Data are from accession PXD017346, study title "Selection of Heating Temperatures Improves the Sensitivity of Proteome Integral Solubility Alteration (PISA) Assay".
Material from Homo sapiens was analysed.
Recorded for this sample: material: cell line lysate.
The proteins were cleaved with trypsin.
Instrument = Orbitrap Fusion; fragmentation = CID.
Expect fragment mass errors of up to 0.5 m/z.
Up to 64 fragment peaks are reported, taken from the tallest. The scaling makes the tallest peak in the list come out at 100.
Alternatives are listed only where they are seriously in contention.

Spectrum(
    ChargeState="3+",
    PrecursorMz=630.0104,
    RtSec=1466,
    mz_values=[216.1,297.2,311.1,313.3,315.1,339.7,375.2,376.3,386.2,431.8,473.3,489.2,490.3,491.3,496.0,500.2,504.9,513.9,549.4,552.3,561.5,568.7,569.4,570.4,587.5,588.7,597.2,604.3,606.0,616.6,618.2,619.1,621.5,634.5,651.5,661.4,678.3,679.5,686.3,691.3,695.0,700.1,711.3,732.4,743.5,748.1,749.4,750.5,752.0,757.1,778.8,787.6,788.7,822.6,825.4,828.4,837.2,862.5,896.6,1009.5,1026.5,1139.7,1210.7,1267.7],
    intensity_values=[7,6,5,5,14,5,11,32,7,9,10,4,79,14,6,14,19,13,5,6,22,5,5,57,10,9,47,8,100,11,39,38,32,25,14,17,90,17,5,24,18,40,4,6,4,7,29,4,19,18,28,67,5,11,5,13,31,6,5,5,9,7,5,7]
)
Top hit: NTVANSPQTLLAGMNK[TMT6plex] - 0.99
Modified residues: a TMT 6/10/11-plex tag on K16; Elemental formula: C77[13C]4H139N22[15N]O26S; Theoretical neutral mass: 1887.0087 Da; Error: +0.4 ppm; Explained intensity: 78%; Backbone bonds with an ion: 11 of 15; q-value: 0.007; Source protein: ATP-binding cassette sub-family E member 1 (ABCE1, P61221); Protein positions: 542-557; Neutral mass: 1887.009 Da
Peak assignments:
376.3	y1
490.3	y2
621.5	y3
311.1	y3++
678.3	y4
339.7	y4++
749.4	y5
375.2	y5++
862.5	y6
431.8	y6++
651.5	y10++
695.0	y11++
752.0	y12++
787.6	y13++
837.2	y14++
216.1	b2
315.1	b3
386.2	b4
500.2	b5
1026.5	b10
513.9	b10++
1139.7	b11
570.4	b11++
1210.7	b12
606.0	b12++
1267.7	b13
634.5	b13++
700.1	b14++
757.1	b15++
473.3	y2-NH3
604.3	y3-NH3
661.4	y4-NH3
732.4	y5-NH3
297.2	b3-H2O
1009.5	b10-NH3
504.9	b10-H2O++
561.5	b11-H2O++
748.1	b15-H2O++
691.3	b14-H2O++ or b14-NH3++
491.3	y2 isotope
679.5	y4 isotope
750.5	y5 isotope